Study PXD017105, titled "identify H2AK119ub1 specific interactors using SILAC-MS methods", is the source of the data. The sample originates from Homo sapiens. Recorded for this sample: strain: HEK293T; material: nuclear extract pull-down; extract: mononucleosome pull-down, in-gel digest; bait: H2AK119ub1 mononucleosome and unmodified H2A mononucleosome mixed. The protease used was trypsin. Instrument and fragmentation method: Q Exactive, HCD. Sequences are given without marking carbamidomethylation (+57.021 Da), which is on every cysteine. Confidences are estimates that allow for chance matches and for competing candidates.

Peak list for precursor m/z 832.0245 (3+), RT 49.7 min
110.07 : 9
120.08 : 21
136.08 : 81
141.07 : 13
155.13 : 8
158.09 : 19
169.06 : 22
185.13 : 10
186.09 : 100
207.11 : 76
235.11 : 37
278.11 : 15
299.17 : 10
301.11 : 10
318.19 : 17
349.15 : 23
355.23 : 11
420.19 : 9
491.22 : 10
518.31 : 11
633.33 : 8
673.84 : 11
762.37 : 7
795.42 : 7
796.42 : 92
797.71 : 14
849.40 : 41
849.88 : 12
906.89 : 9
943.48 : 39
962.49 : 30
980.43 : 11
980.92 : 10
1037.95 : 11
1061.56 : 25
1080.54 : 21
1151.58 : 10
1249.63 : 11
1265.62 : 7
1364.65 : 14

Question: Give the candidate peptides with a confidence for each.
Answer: AYNADFDGDEMNAHFPQSELGR(+10) (99%)

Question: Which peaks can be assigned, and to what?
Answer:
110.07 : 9 imm H
120.08 : 21 imm F
136.08 : 81 imm Y
141.07 : 13 ?
155.13 : 8 ?
158.09 : 19 NA-CO internal
169.06 : 22 ?
185.13 : 10 y1
186.09 : 100 NA internal
207.11 : 76 a2
235.11 : 37 b2
278.11 : 15 YN internal
299.17 : 10 ?
301.11 : 10 NAD internal
318.19 : 17 ?
349.15 : 23 b3
355.23 : 11 y3
420.19 : 9 b4
491.22 : 10 ?
518.31 : 11 ?
633.33 : 8 ?
673.84 : 11 ?
762.37 : 7 ?
795.42 : 7 ?
796.42 : 92 y7
797.71 : 14 ?
849.40 : 41 ?
849.88 : 12 ?
906.89 : 9 y16++
943.48 : 39 y8
962.49 : 30 ?
980.43 : 11 y17++
980.92 : 10 ?
1037.95 : 11 y18++
1061.56 : 25 ?
1080.54 : 21 y9
1151.58 : 10 y10
1249.63 : 11 ?
1265.62 : 7 y11
1364.65 : 14 ?

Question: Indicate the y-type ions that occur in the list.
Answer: y1, y3, y7, y8, y9, y10, y11, y16, y17 and y18.

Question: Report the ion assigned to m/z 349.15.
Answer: The signal at m/z 349.15 is annotated b3: the first 3 residues (AYN), charge 1+.

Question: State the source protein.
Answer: DNA-directed RNA polymerase I subunit RPA1 (POLR1A, O95602), residues 584 to 605.